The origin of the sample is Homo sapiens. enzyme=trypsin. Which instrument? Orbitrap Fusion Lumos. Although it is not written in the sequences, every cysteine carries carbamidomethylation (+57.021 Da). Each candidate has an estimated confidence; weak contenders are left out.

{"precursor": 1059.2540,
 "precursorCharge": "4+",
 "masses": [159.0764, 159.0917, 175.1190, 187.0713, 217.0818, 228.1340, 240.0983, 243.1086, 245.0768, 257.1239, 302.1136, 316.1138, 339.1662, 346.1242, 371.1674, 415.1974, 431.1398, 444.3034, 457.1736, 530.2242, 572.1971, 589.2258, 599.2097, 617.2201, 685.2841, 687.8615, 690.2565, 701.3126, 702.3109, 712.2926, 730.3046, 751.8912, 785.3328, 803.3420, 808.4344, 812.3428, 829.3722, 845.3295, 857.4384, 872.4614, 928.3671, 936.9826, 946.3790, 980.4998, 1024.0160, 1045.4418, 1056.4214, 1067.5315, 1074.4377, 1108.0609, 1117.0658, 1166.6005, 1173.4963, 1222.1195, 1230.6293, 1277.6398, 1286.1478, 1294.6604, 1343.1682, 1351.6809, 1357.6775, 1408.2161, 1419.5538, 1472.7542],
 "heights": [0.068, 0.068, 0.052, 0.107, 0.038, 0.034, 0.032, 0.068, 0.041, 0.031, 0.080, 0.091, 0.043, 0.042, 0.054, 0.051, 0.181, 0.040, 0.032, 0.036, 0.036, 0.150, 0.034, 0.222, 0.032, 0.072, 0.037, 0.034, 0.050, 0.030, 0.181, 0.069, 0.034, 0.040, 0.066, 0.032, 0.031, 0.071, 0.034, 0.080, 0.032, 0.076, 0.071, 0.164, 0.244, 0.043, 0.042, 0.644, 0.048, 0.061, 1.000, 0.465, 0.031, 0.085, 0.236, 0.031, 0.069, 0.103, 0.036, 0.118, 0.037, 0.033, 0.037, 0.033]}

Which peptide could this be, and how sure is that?
DAEDWLDTQSEELNQQVVSSSEQLQSCQAEIIELRR [99%]

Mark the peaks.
{"a2": 159.0764, "immonium W": 159.0917, "y1": 175.1190, "b2": 187.0713, "DT internal": 217.0818, "LN internal": 228.1340, "NQ internal": 243.1086, "ED internal": 245.0768, "QQ internal": 257.1239, "DW internal": 302.1136, "b3": 316.1138, "SEE internal": 346.1242, "NQQ internal": 371.1674, "DWL internal": 415.1974, "b4": 431.1398, "y3": 444.3034, "DWLD internal": 530.2242, "a5": 589.2258, "b5-H2O": 599.2097, "b5": 617.2201, "y11++": 687.8615, "a6": 702.3109, "b6-H2O": 712.2926, "b6": 730.3046, "y12++": 751.8912, "y13++": 808.4344, "b7": 845.3295, "y14++": 872.4614, "b8-H2O": 928.3671, "y15++": 936.9826, "b8": 946.3790, "y16++": 980.4998, "y17++": 1024.0160, "b9-H2O": 1056.4214, "y18++": 1067.5315, "b9": 1074.4377, "y19-H2O++": 1108.0609, "y19++": 1117.0658, "y20++": 1166.6005, "y21-NH3++": 1222.1195, "y21++": 1230.6293, "y22-NH3++": 1286.1478, "y22++": 1294.6604, "y23-NH3++": 1343.1682, "y23++": 1351.6809, "y11-NH3": 1357.6775, "y24++": 1408.2161, "b12": 1419.5538, "y25++": 1472.7542}

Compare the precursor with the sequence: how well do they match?
The expected m/z is 1059.2515, making the error +2.4 ppm.

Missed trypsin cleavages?
Cleavage did not occur after R35; the total is 1.

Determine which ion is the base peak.
m/z 1117.0658 corresponds to y19++, i.e. the last 19 residues (VSSSEQLQSCQAEIIELRR), charge 2+.